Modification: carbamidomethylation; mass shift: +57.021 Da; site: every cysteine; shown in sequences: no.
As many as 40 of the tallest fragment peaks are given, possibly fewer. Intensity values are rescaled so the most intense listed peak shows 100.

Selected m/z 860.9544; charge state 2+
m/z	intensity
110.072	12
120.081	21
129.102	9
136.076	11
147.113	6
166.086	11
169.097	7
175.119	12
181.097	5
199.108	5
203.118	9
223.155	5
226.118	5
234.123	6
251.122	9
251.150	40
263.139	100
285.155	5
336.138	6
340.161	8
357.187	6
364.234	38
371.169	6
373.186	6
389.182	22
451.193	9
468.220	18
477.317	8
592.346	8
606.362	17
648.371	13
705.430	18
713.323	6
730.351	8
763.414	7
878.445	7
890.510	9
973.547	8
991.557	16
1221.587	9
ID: LHIIEVGQTPAGNQPF [0.99]
Mods: none | Elemental formula: C78H121N21O23 | Share of listed intensity explained: 72% | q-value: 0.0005 | Precursor neutral mass: 1719.894 Da | Termini: one end was not made by the enzyme | Order not fixed by the main ion series: L1-H2, G7-Q8, P10-Q14
Assignments: Imm-H = 110.072, Imm-F = 120.081, y1 = 166.086, internal PA = 169.097, internal TP-H2O = 181.097, internal TP = 199.108, a2 = 223.155, internal QP = 226.118, b2 = 251.150, y2 = 263.139, internal VGQ = 285.155, internal NQP = 340.161, b3 = 364.234, internal AGNQ = 371.169, y3-H2O = 373.186, internal PAGNQ = 468.220, b4 = 477.317, b5 = 606.362, b6 = 705.430, y7-NH3 = 713.323, y7 = 730.351, b8 = 890.510, b9-H2O = 973.547, b9 = 991.557

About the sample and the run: Species in the dataset: Spodoptera frugiperda and Trichoplusia ni. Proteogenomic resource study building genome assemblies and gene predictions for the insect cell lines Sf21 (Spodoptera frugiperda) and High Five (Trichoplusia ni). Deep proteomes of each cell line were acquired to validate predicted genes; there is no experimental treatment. The sample: strain: Sf21; material: cells; extract: tryptic peptides, high pH reversed-phase prefractionated; method: MaxQuant Andromeda peak list, HCD FTMS. The protease used was trypsin. Where isotope peaks gave a fragment's charge, it was converted to its singly charged m/z.